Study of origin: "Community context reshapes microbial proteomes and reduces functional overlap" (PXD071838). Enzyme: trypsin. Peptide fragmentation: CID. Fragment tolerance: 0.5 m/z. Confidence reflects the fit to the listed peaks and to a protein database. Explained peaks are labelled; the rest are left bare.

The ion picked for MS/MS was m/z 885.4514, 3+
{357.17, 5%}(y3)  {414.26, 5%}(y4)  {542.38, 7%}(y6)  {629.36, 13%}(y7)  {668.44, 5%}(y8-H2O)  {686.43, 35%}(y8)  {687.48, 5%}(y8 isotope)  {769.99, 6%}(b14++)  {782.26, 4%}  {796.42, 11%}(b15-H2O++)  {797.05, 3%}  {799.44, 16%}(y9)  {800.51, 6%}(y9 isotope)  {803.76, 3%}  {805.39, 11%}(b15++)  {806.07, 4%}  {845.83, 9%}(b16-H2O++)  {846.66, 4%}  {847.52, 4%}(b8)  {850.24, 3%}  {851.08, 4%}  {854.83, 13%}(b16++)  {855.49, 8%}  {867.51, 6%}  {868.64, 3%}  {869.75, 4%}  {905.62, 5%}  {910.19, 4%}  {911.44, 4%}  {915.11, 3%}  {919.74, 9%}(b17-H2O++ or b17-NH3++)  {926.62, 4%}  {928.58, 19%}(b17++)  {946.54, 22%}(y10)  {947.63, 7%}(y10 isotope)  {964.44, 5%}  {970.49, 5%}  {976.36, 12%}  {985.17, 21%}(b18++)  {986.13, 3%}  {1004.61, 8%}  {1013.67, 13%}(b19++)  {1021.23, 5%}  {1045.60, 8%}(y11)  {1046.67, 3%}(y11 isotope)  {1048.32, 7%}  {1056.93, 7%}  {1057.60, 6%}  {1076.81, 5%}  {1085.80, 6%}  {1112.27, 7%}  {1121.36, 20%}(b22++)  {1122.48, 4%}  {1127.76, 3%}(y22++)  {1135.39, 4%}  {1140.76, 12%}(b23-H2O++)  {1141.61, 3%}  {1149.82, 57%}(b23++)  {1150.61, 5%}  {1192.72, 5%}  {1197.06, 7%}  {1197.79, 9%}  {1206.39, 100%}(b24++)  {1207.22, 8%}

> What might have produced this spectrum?
SVTIDSLMKDEGFDAVFIGSGAGLPK
Confidence: confident

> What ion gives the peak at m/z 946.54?
m/z 946.54 is due to y10, that is, the last 10 residues (FIGSGAGLPK), charge 1+.

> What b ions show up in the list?
b8, b14, b15, b16, b17, b18, b19, b22, b23 and b24.

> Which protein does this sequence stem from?
Glutamate synthase (NADPH/NADH) small chain (SAMN02745229_00054, A0A1M5PPK3, Butyrivibrio fibrisolvens), residues 219 to 244.

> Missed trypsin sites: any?
1 found, after K9.